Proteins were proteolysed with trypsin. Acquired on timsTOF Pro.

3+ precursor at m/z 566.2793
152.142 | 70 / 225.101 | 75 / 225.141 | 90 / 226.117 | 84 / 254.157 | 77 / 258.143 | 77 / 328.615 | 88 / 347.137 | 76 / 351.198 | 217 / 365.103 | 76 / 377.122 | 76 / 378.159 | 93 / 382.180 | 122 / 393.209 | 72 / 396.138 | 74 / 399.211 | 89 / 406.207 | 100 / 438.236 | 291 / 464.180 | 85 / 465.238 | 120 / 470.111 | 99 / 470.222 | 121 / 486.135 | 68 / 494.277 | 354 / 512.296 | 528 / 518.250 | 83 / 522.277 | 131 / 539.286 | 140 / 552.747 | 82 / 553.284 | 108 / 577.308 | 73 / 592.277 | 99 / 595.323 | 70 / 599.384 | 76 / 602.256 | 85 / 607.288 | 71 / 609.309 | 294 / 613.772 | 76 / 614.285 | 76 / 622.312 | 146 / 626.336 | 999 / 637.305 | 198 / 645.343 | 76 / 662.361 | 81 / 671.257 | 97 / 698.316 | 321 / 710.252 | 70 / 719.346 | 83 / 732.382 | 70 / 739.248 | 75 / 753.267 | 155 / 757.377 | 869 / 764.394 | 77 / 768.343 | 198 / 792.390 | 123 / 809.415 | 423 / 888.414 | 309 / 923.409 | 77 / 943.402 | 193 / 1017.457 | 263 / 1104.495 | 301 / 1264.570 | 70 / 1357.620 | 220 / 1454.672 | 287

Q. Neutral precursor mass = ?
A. Using (m/z − 1.00728) × 3, the mass is 1695.816 Da.

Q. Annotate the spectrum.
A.
y3+ +SHR: 399.211
y4+ +L: 512.296
y5+ +N: 626.336
y6+ +M: 757.377
y7+ +M: 888.414
y8+ +E: 1017.457
y9+ +S: 1104.495
y9++: 552.747
y12+ +PGV: 1357.620
y13+ +P: 1454.672
b5+: 494.277
b8+ +VSE: 809.415
y3-NH3+: 382.180
y5-NH3+: 609.309
y13-NH3++: 719.346
b2-NH3+: 226.117
b7-H2O+: 662.361
b8-NH3+: 792.390
internal PPGVS: 438.236
internal PGVSE: 470.222

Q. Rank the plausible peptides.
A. KNPPGVSEMMNLSHR, confident

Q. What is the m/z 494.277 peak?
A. The peak at m/z 494.277 belongs to b5+, i.e. the first 5 residues (KNPPG), charge 1+.

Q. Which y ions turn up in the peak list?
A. y3, y4, y5, y6, y7, y8, y9, y12 and y13.